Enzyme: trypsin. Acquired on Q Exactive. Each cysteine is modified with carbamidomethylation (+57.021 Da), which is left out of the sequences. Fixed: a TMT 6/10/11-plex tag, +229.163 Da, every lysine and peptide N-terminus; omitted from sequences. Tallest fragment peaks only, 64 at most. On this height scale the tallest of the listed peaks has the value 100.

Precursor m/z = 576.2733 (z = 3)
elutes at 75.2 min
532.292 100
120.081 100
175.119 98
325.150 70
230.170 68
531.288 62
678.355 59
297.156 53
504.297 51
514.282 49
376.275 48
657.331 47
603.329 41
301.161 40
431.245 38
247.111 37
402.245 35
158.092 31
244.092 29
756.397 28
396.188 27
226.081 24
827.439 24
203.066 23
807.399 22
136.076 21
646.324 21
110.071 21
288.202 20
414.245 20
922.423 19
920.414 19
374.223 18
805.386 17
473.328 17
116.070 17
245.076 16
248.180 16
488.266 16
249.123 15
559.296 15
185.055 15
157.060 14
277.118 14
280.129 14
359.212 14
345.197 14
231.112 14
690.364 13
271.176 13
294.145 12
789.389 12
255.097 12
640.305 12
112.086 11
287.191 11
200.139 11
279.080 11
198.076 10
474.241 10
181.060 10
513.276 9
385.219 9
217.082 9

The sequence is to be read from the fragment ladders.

Precursor at m/z 576.2733 and 3+, hence neutral mass 1725.798 Da.

In the y series, reading runs from the C-terminus and begins at water plus a proton (19.018):
y1 175.119: +156.101 = R
y2 288.202: +113.083 = L/I
y3 402.245: +114.043 = N
y4 531.288: +129.043 = E
y5 678.355: +147.067 = F
y6 807.399: +129.044 = E
y7 922.423: +115.024 = D
MH+ exceeds the last y ion by 804.38, corresponding to an unread stretch

Series: b; read from: N-terminus; start: a proton (1.007):
b1 287.191: +286.184 = G with the terminal +229.16
b2 374.223: +87.032 = S
b3 431.245: +57.022 = G
b4 532.292: +101.047 = T
b5 603.329: +71.037 = A
b6 690.364: +87.035 = S
b7 805.386: +115.022 = D
b8 920.414: +115.028 = D

The assignment is GSGTASDDEFENLR, and calculation gives its mass as 1725.801 Da. Note that the steps do not separate L from I.

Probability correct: 99%
Peak labels:
mz,ion
175.119,y1+
288.202,y2+
402.245,y3+
531.288,y4+
678.355,y5+
807.399,y6+
922.423,y7+
287.191,b1+
374.223,b2+
431.245,b3+
532.292,b4+
603.329,b5+
690.364,b6+
805.386,b7+
920.414,b8+
158.092,y1-NH3+
271.176,y2-NH3+
385.219,y3-NH3+
513.276,y4-H2O+
789.389,y6-H2O+
514.282,b4-H2O+
504.297,a4+
185.055,internal SD-H2O
203.066,internal SD
217.082,internal DE-CO
226.081,internal EN-H2O
244.092,internal EN
245.076,internal DE
249.123,internal EF-CO
277.118,internal EF
112.086,imm R-NH3
120.081,imm F
230.170,tag ion